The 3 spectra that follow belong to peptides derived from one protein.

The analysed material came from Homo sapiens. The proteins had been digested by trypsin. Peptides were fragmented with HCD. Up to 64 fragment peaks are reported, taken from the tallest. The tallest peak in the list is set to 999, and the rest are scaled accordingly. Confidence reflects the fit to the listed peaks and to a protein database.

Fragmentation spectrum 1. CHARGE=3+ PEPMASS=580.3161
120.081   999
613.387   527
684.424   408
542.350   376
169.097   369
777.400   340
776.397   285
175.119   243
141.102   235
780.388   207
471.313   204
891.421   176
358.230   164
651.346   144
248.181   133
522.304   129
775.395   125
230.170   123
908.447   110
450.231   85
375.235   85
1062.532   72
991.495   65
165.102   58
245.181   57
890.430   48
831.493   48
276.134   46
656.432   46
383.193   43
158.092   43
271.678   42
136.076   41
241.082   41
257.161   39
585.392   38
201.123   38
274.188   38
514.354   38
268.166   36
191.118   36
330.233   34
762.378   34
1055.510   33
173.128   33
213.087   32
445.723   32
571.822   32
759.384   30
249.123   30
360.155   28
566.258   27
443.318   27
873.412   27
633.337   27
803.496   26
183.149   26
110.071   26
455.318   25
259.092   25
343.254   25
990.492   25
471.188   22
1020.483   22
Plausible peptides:
- (+229.16)-QLAAAFQEEFTVR: 0.99
Identified fragments:
120.081   999 = F immonium
613.387   527 = b4
684.424   408 = b5
542.350   376 = b3
169.097   369 = none
777.400   340 = none
776.397   285 = none
175.119   243 = y1
141.102   235 = none
780.388   207 = y6
471.313   204 = b2
891.421   176 = y7-NH3
358.230   164 = b1
651.346   144 = y5
248.181   133 = none
522.304   129 = y4
775.395   125 = none
230.170   123 = whole tag
908.447   110 = y7
450.231   85 = none
375.235   85 = y3
1062.532   72 = none
991.495   65 = none
165.102   58 = none
245.181   57 = none
890.430   48 = y7-H2O
831.493   48 = b6
276.134   46 = int(FQ)
656.432   46 = a5
383.193   43 = none
158.092   43 = y1-NH3
271.678   42 = none
136.076   41 = none
241.082   41 = int(EE-H2O)
257.161   39 = y2-NH3
585.392   38 = a4
201.123   38 = int(TV)
274.188   38 = y2
514.354   38 = a3
268.166   36 = none
191.118   36 = none
330.233   34 = a1
762.378   34 = y6-H2O
1055.510   33 = y8
173.128   33 = int(TV-CO)
213.087   32 = none
445.723   32 = y7-H2O^2
571.822   32 = none
759.384   30 = none
249.123   30 = int(FT)
360.155   28 = none
566.258   27 = none
443.318   27 = a2
873.412   27 = none
633.337   27 = y5-H2O
803.496   26 = a6
183.149   26 = none
110.071   26 = none
455.318   25 = none
259.092   25 = int(EE)
343.254   25 = none
990.492   25 = none
471.188   22 = none
1020.483   22 = none

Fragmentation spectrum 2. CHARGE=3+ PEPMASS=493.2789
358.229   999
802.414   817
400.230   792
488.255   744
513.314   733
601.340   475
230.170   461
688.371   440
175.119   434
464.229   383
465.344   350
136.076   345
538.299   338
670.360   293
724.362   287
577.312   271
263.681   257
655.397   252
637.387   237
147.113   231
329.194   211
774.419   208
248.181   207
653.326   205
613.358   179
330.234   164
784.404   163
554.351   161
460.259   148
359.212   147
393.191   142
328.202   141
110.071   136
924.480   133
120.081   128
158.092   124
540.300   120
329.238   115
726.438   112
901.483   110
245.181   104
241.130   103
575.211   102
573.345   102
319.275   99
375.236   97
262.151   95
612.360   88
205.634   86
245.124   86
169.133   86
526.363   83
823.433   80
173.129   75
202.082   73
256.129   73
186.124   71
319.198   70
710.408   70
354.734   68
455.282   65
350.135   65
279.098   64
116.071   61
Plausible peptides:
- (+229.16)-QPVTVADYISR: 0.99
Identified fragments:
358.229   999 = b1
802.414   817 = none
400.230   792 = none
488.255   744 = none
513.314   733 = none
601.340   475 = none
230.170   461 = whole tag
688.371   440 = none
175.119   434 = y1
464.229   383 = none
465.344   350 = none
136.076   345 = Y immonium
538.299   338 = y4
670.360   293 = none
724.362   287 = y6
577.312   271 = none
263.681   257 = none
655.397   252 = b4
637.387   237 = b4-H2O
147.113   231 = none
329.194   211 = none
774.419   208 = none
248.181   207 = none
653.326   205 = y5
613.358   179 = none
330.234   164 = a1
784.404   163 = none
554.351   161 = b3
460.259   148 = none
359.212   147 = none
393.191   142 = none
328.202   141 = none
110.071   136 = none
924.480   133 = y8
120.081   128 = none
158.092   124 = y1-NH3
540.300   120 = none
329.238   115 = none
726.438   112 = none
901.483   110 = none
245.181   104 = none
241.130   103 = none
575.211   102 = none
573.345   102 = none
319.275   99 = none
375.236   97 = y3
262.151   95 = y2
612.360   88 = none
205.634   86 = none
245.124   86 = y2-NH3
169.133   86 = none
526.363   83 = none
823.433   80 = y7
173.129   75 = none
202.082   73 = none
256.129   73 = none
186.124   71 = none
319.198   70 = none
710.408   70 = none
354.734   68 = none
455.282   65 = b2
350.135   65 = int(ADY)
279.098   64 = none
116.071   61 = none

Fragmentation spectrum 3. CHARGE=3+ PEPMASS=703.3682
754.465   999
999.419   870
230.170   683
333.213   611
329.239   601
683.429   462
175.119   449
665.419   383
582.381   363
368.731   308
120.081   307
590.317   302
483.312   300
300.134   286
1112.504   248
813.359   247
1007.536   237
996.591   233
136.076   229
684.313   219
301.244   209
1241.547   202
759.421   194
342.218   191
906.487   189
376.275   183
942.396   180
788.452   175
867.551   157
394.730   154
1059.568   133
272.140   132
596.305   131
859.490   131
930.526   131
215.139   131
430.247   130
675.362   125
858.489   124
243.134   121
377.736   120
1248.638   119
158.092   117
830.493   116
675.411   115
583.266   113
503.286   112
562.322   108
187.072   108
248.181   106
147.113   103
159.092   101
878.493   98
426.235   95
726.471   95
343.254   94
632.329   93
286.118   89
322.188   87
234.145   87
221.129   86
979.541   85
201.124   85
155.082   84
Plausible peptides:
- (+229.16)-VPGVTAIELGEETC(+57.02)TFR: 0.99
Identified fragments:
754.465   999 = b6
999.419   870 = y8
230.170   683 = whole tag
333.213   611 = none
329.239   601 = b1
683.429   462 = b5
175.119   449 = y1
665.419   383 = b5-H2O
582.381   363 = b4
368.731   308 = none
120.081   307 = F immonium
590.317   302 = none
483.312   300 = b3
300.134   286 = none
1112.504   248 = y9
813.359   247 = y6
1007.536   237 = none
996.591   233 = b8
136.076   229 = none
684.313   219 = y5
301.244   209 = a1
1241.547   202 = y10
759.421   194 = none
342.218   191 = none
906.487   189 = none
376.275   183 = none
942.396   180 = y7
788.452   175 = none
867.551   157 = b7
394.730   154 = none
1059.568   133 = none
272.140   132 = none
596.305   131 = none
859.490   131 = none
930.526   131 = none
215.139   131 = int(IE-CO)
430.247   130 = none
675.362   125 = none
858.489   124 = none
243.134   121 = int(IE)
377.736   120 = none
1248.638   119 = none
158.092   117 = y1-NH3
830.493   116 = none
675.411   115 = none
583.266   113 = y4
503.286   112 = none
562.322   108 = none
187.072   108 = int(GE)
248.181   106 = none
147.113   103 = none
159.092   101 = none
878.493   98 = none
426.235   95 = int(PGVTA)
726.471   95 = a6
343.254   94 = none
632.329   93 = none
286.118   89 = none
322.188   87 = y2
234.145   87 = none
221.129   86 = none
979.541   85 = none
201.124   85 = int(VT)
155.082   84 = int(PG)

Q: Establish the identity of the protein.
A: RNA-binding protein FXR2 (FXR2, P51116).

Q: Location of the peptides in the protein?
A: QLAAAFQEEFTVR (224-236), VPGVTAIELGEETCTFR (257-273), QPVTVADYISR (607-617).

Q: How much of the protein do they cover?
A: The sequence coverage is 41 of 673 residues, equal to 6%.